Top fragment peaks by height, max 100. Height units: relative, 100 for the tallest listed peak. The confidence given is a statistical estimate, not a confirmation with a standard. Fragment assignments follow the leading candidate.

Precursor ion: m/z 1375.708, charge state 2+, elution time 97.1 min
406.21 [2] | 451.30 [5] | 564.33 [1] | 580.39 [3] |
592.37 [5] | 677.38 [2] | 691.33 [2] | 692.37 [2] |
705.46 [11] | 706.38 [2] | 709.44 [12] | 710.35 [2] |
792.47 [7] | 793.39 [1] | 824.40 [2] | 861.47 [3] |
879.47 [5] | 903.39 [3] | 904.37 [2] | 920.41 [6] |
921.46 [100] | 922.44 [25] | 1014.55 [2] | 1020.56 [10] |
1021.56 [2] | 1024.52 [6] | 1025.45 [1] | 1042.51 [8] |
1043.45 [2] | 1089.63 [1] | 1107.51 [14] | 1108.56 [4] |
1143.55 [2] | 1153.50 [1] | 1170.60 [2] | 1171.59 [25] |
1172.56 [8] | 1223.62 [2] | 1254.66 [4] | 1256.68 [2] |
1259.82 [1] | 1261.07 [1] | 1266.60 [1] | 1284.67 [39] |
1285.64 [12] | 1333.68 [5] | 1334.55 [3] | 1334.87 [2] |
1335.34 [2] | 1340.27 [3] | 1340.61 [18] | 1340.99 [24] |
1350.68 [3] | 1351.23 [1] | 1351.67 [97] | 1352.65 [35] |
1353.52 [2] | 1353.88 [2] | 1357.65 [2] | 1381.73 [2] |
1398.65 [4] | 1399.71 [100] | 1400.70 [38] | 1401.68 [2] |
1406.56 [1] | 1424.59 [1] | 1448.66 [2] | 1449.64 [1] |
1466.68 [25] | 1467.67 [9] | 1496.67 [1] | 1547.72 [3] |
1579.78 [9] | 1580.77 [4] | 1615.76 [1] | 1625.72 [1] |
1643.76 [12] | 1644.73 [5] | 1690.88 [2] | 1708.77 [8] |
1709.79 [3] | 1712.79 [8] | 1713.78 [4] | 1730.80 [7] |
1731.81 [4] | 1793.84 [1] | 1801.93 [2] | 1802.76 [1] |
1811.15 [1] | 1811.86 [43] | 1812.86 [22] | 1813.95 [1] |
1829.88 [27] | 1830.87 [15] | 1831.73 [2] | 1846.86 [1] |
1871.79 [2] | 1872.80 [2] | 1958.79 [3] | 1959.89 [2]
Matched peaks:
| m/z | ion |
|---|---|
| 451.30 | y1 |
| 580.39 | y2 |
| 709.44 | y3 |
| 824.40 | y4 |
| 921.46 | y5 |
| 1020.56 | y6 |
| 1107.51 | y7 |
| 1254.66 | y8 |
| 1351.67 | y9 |
| 1466.68 | y10 |
| 1579.78 | y11 |
| 1708.77 | y12 |
| 1871.79 | y13 |
| 1958.79 | y14 |
| 592.37 | b2 |
| 705.46 | b3 |
| 792.47 | b4 |
| 879.47 | b5 |
| 1042.51 | b6 |
| 1171.59 | b7 |
| 1284.67 | b8 |
| 1399.71 | b9 |
| 1643.76 | b11 |
| 1730.80 | b12 |
| 1829.88 | b13 |
| 903.39 | y5-H2O |
| 1333.68 | y9-H2O |
| 1690.88 | y12-H2O |
| 861.47 | b5-H2O |
| 1024.52 | b6-H2O |
| 1381.73 | b9-H2O |
| 1712.79 | b12-H2O |
| 1811.86 | b13-H2O |
| 1014.55 | a6 |
| 706.38 | b3 13C |
| 710.35 | y3 13C |
| 793.39 | b4 13C |
| 922.44 | y5 13C |
| 1021.56 | y6 13C |
| 1025.45 | b6-H2O 13C |
| 1043.45 | b6 13C |
| 1108.56 | y7 13C |
| 1172.56 | b7 13C |
| 1285.64 | b8 13C |
| 1352.65 | y9 13C |
| 1400.70 | b9 13C |
| 1467.67 | y10 13C |
| 1580.77 | y11 13C |
| 1644.73 | b11 13C |
| 1709.79 | y12 13C |
| 1713.78 | b12-H2O 13C |
| 1731.81 | b12 13C |
| 1812.86 | b13-H2O 13C |
| 1830.87 | b13 13C |
| 1872.80 | y13 13C |
| 1959.89 | y14 13C |
Rank 1: [+304.2071]-TWISSYEIDPFSVPDEEK[+304.2071], probability 99%
Modified residues: a TMTpro tag on the N-terminus and a TMTpro tag on K18
Calculated monoisotopic mass: 2749.3984 Da
Matched intensity: 87%
Protein: TldD family protein, Actinobacterial subgroup (KY5_1721, A0A291Q4W2)
Organism: Streptomyces formicae
Residues the ladder does not order: T1-W2

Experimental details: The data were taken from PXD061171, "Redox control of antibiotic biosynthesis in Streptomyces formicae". Sample source (organism): Streptomyces formicae. Digestion of the proteins employed trypsin. The fragmentation method was CID, and the measurements were made on Orbitrap Eclipse. The fragment scans are low resolution (about ±0.5 m/z).